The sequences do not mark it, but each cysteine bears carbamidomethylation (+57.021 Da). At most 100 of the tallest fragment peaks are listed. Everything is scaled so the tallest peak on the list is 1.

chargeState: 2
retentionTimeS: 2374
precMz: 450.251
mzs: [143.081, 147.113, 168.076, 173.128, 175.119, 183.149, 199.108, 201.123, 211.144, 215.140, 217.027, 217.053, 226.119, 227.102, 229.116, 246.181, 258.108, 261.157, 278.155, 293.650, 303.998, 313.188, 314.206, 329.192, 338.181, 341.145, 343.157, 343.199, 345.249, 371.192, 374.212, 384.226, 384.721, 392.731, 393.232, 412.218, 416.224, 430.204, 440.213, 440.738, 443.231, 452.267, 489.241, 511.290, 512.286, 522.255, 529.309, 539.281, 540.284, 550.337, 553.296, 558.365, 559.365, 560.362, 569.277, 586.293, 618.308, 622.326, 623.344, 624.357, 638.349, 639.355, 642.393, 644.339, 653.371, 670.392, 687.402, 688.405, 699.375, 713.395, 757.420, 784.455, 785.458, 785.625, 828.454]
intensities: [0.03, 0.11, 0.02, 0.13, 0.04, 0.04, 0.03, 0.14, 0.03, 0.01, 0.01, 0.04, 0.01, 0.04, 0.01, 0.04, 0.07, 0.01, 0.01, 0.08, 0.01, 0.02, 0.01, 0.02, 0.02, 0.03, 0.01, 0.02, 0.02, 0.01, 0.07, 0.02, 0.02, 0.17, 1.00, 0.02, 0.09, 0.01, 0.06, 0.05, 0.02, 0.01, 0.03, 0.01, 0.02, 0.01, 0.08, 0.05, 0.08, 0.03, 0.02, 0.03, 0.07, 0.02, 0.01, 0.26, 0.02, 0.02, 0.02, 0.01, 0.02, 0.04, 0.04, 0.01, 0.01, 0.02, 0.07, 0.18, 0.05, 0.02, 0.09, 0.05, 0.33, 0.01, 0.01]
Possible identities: {"AADLLSGPR": "90%"}
Share of listed intensity explained: 13%
Bond coverage: 7 of 8
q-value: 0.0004
Precursor neutral mass: 898.487 Da
What each peak is:
175.119	y1
329.192	y3
416.224	y4
529.309	y5
642.393	y6
757.420	y7
828.454	y8
143.081	b2
258.108	b3
371.192	b4
512.286	y5-17
313.188	y6-17(2+)
553.296	b6-18
343.199	a4

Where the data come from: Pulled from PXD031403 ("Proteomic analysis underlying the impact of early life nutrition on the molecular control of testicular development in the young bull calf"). Sampled organism(s): Bos taurus. The sample: material: testes parenchyma. Protein cleavage by trypsin. Run on Q Exactive, fragmented with HCD.